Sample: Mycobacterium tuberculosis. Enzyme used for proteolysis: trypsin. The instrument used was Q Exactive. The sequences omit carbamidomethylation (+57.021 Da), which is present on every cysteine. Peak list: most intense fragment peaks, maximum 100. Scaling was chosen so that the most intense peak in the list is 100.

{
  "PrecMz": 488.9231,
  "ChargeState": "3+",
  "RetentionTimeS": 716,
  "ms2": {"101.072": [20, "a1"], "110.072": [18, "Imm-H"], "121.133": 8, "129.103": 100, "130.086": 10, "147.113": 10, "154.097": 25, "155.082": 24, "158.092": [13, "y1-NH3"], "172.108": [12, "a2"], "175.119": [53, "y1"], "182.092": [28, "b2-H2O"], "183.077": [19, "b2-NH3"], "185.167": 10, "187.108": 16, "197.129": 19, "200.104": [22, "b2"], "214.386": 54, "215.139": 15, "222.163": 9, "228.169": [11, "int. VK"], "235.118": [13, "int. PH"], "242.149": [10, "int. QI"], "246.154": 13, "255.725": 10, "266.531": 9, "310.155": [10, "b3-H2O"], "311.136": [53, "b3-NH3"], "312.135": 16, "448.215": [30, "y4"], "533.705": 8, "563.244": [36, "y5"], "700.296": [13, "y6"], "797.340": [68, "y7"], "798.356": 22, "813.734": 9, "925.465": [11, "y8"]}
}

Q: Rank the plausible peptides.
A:
1. QAQIVKPHDSGER, 0.99